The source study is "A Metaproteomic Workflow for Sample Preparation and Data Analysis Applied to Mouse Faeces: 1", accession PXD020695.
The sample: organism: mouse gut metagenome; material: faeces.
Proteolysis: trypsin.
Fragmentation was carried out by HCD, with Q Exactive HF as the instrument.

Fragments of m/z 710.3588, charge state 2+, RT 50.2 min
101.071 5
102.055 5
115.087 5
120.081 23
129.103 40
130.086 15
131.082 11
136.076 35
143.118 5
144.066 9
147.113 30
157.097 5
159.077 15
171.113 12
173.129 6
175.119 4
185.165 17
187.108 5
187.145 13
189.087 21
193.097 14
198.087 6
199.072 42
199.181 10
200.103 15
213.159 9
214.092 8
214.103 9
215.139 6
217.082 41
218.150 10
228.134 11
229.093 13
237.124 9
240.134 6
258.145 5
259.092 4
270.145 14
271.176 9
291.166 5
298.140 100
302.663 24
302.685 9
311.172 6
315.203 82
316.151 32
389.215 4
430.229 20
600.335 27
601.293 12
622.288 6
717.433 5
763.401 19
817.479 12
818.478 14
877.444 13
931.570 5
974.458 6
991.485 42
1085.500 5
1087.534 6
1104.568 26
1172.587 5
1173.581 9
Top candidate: DTVINNYGIDPAK [99%]
Modified residues: none
Share of listed intensity explained: 66%
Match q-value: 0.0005
Neutral mass: 1418.703 Da
Order not fixed by the main ion series: D1-T2, G8-I9
Labelled peaks: 129.103 y1-H2O, 130.086 y1-NH3, 136.076 imm. Y, 143.118 GI-CO internal, 147.113 y1, 171.113 GI internal, 185.165 VI-CO internal, 189.087 a2, 199.072 b2-H2O, 213.159 VI internal, 217.082 b2, 218.150 y2, 228.134 IN internal, 229.093 NN internal, 298.140 b3-H2O, 315.203 y3, 316.151 b3, 430.229 y4, 600.335 y6, 763.401 y7, 877.444 y8, 974.458 y9-NH3, 991.485 y9, 1087.534 y10-NH3, 1104.568 y10